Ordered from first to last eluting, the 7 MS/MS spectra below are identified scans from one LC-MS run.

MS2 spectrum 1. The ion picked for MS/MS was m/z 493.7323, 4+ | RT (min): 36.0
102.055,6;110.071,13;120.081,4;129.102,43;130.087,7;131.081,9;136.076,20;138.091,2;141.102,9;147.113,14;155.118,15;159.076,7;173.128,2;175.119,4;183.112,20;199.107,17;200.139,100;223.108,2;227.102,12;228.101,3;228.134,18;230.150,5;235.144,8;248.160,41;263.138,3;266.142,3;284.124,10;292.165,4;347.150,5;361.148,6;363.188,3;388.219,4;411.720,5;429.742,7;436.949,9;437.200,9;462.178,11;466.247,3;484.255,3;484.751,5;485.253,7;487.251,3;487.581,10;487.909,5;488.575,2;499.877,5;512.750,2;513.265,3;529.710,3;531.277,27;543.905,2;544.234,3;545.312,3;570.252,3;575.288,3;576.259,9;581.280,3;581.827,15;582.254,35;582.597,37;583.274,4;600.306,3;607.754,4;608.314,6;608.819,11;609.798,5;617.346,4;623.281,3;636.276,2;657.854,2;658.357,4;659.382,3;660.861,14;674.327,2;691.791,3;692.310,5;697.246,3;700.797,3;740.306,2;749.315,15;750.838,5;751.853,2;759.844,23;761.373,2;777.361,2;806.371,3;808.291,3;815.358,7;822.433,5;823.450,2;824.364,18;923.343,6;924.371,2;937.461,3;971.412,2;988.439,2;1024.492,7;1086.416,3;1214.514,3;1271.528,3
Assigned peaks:
| m/z | ion |
|---|---|
| 102.06 | immonium E |
| 110.07 | immonium H |
| 129.10 | y1-18 |
| 130.09 | y1-17 |
| 136.08 | immonium Y |
| 147.11 | y1 |
| 199.11 | int(PE-28) |
| 200.14 | a2 |
| 227.10 | int(PE) |
| 228.13 | b2 |
| 230.15 | y2-18 |
| 248.16 | y2 |
| 266.14 | y5^2 |
| 284.12 | int(PEG) |
| 292.17 | int(YK) |
| 363.19 | y3 |
| 411.72 | y7^2 |
| 436.95 | y16^4 |
| 437.20 | b4-17 |
| 512.75 | y9^2 |
| 513.27 | y5-18 |
| 531.28 | y5 |
| 581.28 | y10^2 |
| 750.84 | y14-18^2 |
| 759.84 | y14^2 |
| 815.36 | y15-18^2 |
| 822.43 | y7 |
| 824.36 | y15^2 |
| 937.46 | y8 |
| 1024.49 | y9 |
Putative peptide: NLPEGNEGHSDYKPADTK 99%

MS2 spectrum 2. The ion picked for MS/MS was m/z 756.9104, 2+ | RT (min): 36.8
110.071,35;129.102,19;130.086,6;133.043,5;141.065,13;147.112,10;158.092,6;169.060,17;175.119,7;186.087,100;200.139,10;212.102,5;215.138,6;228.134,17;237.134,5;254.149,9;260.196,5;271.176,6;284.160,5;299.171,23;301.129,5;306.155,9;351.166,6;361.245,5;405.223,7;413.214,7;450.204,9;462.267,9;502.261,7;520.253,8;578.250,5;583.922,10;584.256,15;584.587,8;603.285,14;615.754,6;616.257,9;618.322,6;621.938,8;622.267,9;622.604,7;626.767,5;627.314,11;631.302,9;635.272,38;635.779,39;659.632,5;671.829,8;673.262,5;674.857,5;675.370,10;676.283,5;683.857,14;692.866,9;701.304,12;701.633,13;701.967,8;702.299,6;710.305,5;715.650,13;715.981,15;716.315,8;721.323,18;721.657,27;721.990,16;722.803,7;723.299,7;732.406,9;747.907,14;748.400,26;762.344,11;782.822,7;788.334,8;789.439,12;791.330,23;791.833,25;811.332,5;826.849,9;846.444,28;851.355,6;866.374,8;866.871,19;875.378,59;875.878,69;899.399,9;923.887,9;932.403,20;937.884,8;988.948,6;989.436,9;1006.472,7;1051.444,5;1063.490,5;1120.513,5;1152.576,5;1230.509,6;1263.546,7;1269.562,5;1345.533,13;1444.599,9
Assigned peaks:
| m/z | ion |
|---|---|
| 129.10 | y1-18 |
| 130.09 | y1-17 |
| 147.11 | y1 |
| 260.20 | y2 |
| 361.25 | y3 |
| 520.25 | b9^2 |
| 627.31 | b11^2 |
| 674.86 | b12-18^2 |
| 683.86 | b12^2 |
| 692.87 | y12^2 |
| 747.91 | parent-18^2 |
| 748.40 | parent-17^2 |
| 1152.58 | b10 |
Putative peptide: KDENRPNGQLTLK 90%

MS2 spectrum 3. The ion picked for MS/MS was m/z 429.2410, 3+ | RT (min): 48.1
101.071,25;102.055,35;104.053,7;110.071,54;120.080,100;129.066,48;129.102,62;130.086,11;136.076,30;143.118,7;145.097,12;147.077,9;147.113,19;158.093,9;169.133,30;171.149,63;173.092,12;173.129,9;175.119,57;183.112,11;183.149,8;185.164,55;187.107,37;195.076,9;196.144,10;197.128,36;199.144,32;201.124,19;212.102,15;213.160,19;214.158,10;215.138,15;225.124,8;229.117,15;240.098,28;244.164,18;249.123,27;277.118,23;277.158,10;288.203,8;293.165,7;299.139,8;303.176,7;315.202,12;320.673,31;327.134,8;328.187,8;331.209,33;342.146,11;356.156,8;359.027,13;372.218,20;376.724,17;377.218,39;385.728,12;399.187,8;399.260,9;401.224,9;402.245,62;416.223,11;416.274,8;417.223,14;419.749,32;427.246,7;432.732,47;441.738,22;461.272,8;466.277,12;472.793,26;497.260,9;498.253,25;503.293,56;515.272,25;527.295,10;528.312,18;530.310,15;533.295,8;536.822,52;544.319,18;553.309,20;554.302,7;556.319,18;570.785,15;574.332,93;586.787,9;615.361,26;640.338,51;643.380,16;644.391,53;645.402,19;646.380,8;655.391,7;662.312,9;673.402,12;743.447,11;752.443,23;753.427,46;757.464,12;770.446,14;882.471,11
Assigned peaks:
| m/z | ion |
|---|---|
| 102.06 | immonium E |
| 158.09 | y1-17 |
| 171.15 | a2 |
| 175.12 | y1 |
| 199.14 | b2 |
| 328.19 | b3 |
| 331.21 | y3 |
| 376.72 | y8-18^2 |
| 377.22 | y8-17^2 |
| 385.73 | y8^2 |
| 402.25 | y4 |
| 427.25 | y9-18^2 |
| 498.25 | b5-18 |
| 503.29 | y5 |
| 556.32 | y6-18 |
| 574.33 | y6 |
| 655.39 | y7-18 |
| 673.40 | y7 |
| 752.44 | y8-18 |
| 753.43 | y8-17 |
| 770.45 | y8 |
Putative peptide: VVESTPVATAGVR 99%
Probable co-eluting peptide: EQFELSSYKR (3+), giving y3 466.28, y4 553.31, y5 640.34, y7 882.47

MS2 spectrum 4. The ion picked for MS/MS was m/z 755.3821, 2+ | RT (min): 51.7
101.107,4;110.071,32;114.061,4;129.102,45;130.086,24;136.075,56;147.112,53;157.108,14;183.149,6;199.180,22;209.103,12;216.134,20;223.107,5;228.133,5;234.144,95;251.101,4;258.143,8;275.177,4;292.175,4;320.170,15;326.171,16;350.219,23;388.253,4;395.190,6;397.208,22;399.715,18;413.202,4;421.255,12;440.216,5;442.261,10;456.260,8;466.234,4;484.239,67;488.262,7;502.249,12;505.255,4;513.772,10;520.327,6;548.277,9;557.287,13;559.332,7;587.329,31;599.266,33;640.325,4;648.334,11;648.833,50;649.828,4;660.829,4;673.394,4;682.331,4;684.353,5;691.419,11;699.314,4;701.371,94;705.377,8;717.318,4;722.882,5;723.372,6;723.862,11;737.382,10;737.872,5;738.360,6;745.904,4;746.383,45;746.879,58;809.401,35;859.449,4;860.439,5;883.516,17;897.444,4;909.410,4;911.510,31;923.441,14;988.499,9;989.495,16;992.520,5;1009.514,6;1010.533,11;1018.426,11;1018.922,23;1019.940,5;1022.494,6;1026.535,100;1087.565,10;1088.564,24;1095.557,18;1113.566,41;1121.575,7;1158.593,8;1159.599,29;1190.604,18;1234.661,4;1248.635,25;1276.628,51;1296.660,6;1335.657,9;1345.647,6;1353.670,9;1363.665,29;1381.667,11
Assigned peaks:
| m/z | ion |
|---|---|
| 101.11 | immonium K |
| 129.10 | y1-18 |
| 130.09 | y1-17 |
| 136.08 | immonium Y |
| 147.11 | y1 |
| 216.13 | y2-18 |
| 223.11 | int(SY-28) |
| 234.14 | y2 |
| 251.10 | int(SY) |
| 292.18 | a2 |
| 320.17 | b2 |
| 326.17 | int(PID) |
| 397.21 | y3 |
| 399.72 | b7^2 |
| 413.20 | int(PIDS) |
| 440.22 | int(NPID) |
| 456.26 | b8^2 |
| 484.24 | y4 |
| 488.26 | b4 |
| 505.26 | b9-17^2 |
| 513.77 | b9^2 |
| 548.28 | b10-18^2 |
| 557.29 | b10^2 |
| 559.33 | a5 |
| 587.33 | b5 |
| 599.27 | y5 |
| 682.33 | b12^2 |
| 701.37 | b6 |
| 746.38 | parent-18^2 |
| 746.88 | parent-17^2 |
| 809.40 | y7 |
| 883.52 | a8 |
| 911.51 | b8 |
| 923.44 | y8 |
| 1009.51 | b9-17 |
| 1026.54 | b9 |
| 1095.56 | b10-18 |
| 1113.57 | b10 |
| 1190.60 | y11 |
| 1248.64 | a11 |
| 1276.63 | b11 |
| 1335.66 | y12-18 |
| 1345.65 | b12-18 |
| 1353.67 | y12 |
| 1363.67 | b12 |
Putative peptide: RYPAVNPIDSYSK 90%
Probable co-eluting peptide: VLHAVEEVNELQK (2+), giving b3 350.22, y3 388.25, b4 421.26, b5 520.33, y7 859.45, y8 988.50, y9 1087.57, y10 1158.59

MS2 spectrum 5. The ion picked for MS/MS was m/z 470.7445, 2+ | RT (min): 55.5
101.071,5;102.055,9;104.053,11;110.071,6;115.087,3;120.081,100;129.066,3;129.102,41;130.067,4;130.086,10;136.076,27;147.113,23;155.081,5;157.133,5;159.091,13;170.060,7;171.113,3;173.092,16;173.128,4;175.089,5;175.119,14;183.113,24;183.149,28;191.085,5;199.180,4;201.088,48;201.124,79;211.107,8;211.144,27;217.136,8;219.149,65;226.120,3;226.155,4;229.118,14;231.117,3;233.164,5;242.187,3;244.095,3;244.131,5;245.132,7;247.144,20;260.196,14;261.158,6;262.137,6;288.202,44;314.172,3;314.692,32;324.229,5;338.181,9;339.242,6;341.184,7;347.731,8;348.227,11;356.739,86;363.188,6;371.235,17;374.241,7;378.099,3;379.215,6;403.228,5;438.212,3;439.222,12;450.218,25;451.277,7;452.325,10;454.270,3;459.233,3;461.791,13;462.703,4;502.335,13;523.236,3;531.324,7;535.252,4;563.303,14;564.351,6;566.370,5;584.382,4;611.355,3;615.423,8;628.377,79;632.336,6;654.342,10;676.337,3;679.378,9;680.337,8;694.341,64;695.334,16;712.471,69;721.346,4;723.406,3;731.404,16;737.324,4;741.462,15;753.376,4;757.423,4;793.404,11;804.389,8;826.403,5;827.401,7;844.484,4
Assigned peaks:
| m/z | ion |
|---|---|
| 104.05 | immonium M |
| 120.08 | immonium F |
| 129.10 | y1-18 |
| 130.09 | y1-17 |
| 147.11 | y1 |
| 219.15 | a2 |
| 244.13 | y2-18 |
| 247.14 | b2 |
| 262.14 | y2 |
| 363.19 | y3 |
| 450.22 | y4 |
| 563.30 | y5 |
| 676.34 | y6-18 |
| 694.34 | y6 |
| 793.40 | y7 |
Putative peptide: FVMISTDK 99%
Probable co-eluting peptide: AELPKDLR (2+), giving y1 175.12, b2 201.09, y2 288.20, b3 314.17, y3 403.23, y4 531.32, y5 628.38, b6 654.34, y6 741.46

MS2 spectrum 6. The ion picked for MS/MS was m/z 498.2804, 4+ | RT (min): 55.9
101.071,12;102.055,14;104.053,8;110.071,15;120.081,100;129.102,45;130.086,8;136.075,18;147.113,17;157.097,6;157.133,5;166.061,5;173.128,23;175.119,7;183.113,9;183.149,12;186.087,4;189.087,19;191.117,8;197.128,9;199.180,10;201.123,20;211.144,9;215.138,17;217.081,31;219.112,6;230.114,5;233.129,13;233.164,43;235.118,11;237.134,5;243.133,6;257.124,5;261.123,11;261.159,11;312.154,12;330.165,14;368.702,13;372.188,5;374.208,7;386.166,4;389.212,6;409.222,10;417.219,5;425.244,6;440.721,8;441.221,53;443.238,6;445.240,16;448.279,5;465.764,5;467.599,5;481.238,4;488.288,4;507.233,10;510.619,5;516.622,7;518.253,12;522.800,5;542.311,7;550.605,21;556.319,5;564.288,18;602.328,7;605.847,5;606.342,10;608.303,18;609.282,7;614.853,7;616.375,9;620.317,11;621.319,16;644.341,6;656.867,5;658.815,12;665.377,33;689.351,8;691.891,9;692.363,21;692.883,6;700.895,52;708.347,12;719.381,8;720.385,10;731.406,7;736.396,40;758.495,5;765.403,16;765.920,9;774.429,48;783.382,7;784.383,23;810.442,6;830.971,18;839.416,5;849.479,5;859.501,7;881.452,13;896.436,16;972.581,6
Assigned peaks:
| m/z | ion |
|---|---|
| 101.07 | immonium Q |
| 102.06 | immonium E |
| 120.08 | immonium F |
| 129.10 | y1-18 |
| 130.09 | y1-17 |
| 147.11 | y1 |
| 173.13 | a2 |
| 183.11 | b2-18 |
| 201.12 | b2 |
| 312.15 | b3-18 |
| 330.17 | b3 |
| 372.19 | y3-17 |
| 389.21 | y3 |
| 467.60 | y12^3 |
| 516.62 | y13^3 |
| 542.31 | y9-17^2 |
| 605.85 | y10-18^2 |
| 606.34 | y10-17^2 |
| 614.85 | y10^2 |
| 616.38 | y5 |
| 656.87 | y11-17^2 |
| 665.38 | y11^2 |
| 691.89 | y12-18^2 |
| 700.90 | y12^2 |
| 731.41 | y6 |
| 765.92 | y13-17^2 |
| 774.43 | y13^2 |
| 830.97 | y14^2 |
| 859.50 | y7 |
| 972.58 | y8 |
Putative peptide: LSELFATQQLKDKVNQK 99%
Probable co-eluting peptide: LPYLANM(ox)R (2+), giving y1 175.12, b2 211.14, b3 374.21, y4 507.23, y5 620.32, y6 783.38

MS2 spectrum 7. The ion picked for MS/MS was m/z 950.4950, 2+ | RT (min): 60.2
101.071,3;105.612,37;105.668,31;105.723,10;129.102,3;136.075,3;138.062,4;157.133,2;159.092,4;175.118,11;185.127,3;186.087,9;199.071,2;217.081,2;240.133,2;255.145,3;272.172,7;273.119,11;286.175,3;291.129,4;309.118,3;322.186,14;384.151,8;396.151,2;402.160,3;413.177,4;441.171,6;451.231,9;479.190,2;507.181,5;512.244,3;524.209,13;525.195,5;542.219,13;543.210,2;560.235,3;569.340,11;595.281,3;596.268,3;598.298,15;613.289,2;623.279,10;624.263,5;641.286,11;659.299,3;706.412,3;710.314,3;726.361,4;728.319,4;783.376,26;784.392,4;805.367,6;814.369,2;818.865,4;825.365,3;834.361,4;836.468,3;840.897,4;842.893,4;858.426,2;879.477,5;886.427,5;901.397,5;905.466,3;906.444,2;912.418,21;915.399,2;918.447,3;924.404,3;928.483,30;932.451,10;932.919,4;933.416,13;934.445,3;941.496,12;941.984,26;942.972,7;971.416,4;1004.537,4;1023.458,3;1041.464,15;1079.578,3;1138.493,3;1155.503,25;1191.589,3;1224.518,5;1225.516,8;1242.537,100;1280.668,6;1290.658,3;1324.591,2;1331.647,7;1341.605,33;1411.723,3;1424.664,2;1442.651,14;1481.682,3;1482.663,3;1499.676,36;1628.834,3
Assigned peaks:
| m/z | ion |
|---|---|
| 157.13 | a2 |
| 159.09 | immonium W |
| 175.12 | y1 |
| 185.13 | b2 |
| 255.15 | y2-17 |
| 272.17 | y2 |
| 286.18 | b3 |
| 569.34 | y5 |
| 858.43 | y15^2 |
| 879.48 | y8-17 |
| 941.50 | parent-18^2 |
| 941.98 | parent-17^2 |
| 1079.58 | y10-17 |
| 1280.67 | y12-17 |
| 1331.65 | b12 |
| 1411.72 | y13-17 |
| 1628.83 | b15 |
Putative peptide: AITWMNSTVNGRPVTPR 90%
Probable co-eluting peptide: ESGQGTVSNEEGQFEFR (2+), giving b2 217.08, y2 322.19, b4 402.16, y3 451.23, y4 598.30, b7 659.30, y6 783.38, y7 912.42, y8 1041.46, y9 1155.50, y10 1242.54, y11 1341.61, y12 1442.65, y13 1499.68

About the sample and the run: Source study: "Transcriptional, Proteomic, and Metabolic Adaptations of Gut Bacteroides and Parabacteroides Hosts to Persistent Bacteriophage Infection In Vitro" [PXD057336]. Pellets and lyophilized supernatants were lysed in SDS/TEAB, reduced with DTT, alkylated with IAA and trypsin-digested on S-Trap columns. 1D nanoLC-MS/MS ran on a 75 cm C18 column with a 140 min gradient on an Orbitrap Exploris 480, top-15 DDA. Protease used: trypsin. The mass spectrometer used was Orbitrap Exploris 480, with HCD as the fragmentation method.